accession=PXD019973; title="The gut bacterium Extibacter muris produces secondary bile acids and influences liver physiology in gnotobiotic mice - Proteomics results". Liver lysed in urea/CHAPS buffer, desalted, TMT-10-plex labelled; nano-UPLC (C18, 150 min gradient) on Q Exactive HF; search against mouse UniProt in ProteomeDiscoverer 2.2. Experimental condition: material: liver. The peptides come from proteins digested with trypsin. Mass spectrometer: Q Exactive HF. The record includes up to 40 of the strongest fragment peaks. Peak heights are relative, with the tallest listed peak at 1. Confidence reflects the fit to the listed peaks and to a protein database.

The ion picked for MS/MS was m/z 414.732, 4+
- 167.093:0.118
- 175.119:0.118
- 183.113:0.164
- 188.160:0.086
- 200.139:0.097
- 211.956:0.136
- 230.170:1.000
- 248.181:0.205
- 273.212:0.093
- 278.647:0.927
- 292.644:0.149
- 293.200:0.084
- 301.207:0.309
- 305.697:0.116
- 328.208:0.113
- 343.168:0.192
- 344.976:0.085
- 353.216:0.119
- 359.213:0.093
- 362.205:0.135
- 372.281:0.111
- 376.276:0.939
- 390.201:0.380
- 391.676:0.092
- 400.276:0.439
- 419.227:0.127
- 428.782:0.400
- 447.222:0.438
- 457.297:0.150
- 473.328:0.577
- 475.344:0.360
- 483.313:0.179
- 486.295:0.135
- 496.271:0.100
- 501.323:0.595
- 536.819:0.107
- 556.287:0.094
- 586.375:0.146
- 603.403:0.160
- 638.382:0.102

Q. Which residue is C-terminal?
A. Residue: lysine (K).

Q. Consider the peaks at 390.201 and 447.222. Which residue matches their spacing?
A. The separation is 57.021, consistent with glycine (G) at residue mass 57.021.

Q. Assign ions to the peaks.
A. intact tag = 230.170; b3 2+ = 292.644; b4 2+ = 343.168; a1 = 362.205; y1 = 376.276; b1 = 390.201; b5-H2O 2+ = 391.676; a2 = 419.227; y5 2+ = 428.782; b2 = 447.222; y2 = 473.328; y6 2+ = 486.295; y7 2+ = 536.819; a3 = 556.287

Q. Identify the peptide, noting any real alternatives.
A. (+229.16)-C(+57.02)GHTN(+0.98)NLRPK(+229.16) (0.95)

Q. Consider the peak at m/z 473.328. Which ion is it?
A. You are looking at y2 at m/z 473.328, which corresponds to the last 2 residues (PK), charge 1+.